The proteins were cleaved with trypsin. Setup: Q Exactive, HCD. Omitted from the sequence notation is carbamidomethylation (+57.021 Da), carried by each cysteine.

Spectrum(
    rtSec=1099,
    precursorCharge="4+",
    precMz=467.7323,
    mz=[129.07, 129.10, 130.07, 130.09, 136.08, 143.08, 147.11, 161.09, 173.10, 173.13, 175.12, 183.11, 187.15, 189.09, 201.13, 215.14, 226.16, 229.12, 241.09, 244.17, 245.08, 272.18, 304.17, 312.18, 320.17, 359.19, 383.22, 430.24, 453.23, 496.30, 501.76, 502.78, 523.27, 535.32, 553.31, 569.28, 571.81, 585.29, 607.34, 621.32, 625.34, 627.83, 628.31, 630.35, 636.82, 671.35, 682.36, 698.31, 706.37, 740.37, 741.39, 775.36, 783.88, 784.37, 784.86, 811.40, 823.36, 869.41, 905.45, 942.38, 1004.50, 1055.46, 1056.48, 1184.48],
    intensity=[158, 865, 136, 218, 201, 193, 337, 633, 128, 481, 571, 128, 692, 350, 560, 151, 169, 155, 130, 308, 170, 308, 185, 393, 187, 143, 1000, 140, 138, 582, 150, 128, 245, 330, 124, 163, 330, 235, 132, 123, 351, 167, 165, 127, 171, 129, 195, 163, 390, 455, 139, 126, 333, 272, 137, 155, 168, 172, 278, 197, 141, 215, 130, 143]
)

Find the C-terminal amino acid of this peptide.
That is arginine (R).

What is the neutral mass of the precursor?
1866.900 Da, obtained as 4 × (m/z − 1.00728).

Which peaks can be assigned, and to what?
161.09: a2+ | 175.12: y1+ | 189.09: b2+ | 304.17: y5-H2O++ | 312.18: y2+ | 359.19: b4+ | 383.22: y3+ | 496.30: y4+ | 607.34: y5-H2O+ | 625.34: y5+ | 740.37: y6+ | 741.39: b7+ | 775.36: y13-NH3++ | 783.88: y13++ | 869.41: y7+

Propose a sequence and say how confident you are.
TSLGRPEEEEDELAHR - very high, 99%

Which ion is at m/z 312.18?
Peak at m/z 312.18, assigned y2+: the last 2 residues (HR), charge 1+.

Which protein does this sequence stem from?
Oxygen-dependent coproporphyrinogen-III oxidase, mitochondrial (CPOX, P36551), residues 111 to 126.

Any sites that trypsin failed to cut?
None present.

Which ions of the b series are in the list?
b2, b4 and b7.